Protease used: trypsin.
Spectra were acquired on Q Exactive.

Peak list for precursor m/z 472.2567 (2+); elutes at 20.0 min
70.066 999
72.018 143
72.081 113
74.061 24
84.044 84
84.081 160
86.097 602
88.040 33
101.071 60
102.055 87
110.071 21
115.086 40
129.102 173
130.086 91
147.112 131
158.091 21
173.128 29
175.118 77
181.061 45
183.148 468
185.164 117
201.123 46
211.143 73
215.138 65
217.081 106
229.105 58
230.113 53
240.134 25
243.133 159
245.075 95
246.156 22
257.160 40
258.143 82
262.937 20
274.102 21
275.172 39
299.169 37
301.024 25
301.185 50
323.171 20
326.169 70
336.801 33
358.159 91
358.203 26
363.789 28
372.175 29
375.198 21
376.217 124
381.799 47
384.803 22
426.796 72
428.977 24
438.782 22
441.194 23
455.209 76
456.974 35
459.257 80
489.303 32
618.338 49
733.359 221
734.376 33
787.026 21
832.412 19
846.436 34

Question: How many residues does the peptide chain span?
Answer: The peptide has 8 residues.

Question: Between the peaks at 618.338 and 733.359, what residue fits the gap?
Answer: A difference of 115.021 is observed; it matches aspartate (D), residue mass 115.027.

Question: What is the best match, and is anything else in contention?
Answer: PIDEITQK
Assignment confidence: 0.99

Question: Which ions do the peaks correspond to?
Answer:
m/z 70.066: imm P
m/z 74.061: imm T
m/z 84.044: imm E-H2O
m/z 84.081: imm K-NH3
m/z 86.097: imm L/I
m/z 88.040: imm D
m/z 101.071: imm Q
m/z 102.055: imm E
m/z 129.102: y1-H2O
m/z 130.086: y1-NH3
m/z 147.112: y1
m/z 183.148: a2
m/z 211.143: b2
m/z 215.138: internal IT
m/z 217.081: internal DE-CO
m/z 230.113: internal TQ
m/z 243.133: internal EI
m/z 245.075: internal DE
m/z 257.160: y2-H2O
m/z 258.143: y2-NH3
m/z 275.172: y2
m/z 326.169: b3
m/z 358.159: internal IDE
m/z 358.203: y3-H2O
m/z 376.217: y3
m/z 455.209: b4
m/z 489.303: y4
m/z 618.338: y5
m/z 733.359: y6
m/z 846.436: y7

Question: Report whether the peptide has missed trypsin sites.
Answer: No site was missed.

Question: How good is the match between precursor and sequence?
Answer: Taking 472.2584 as the calculated m/z, the error equals -3.6 ppm.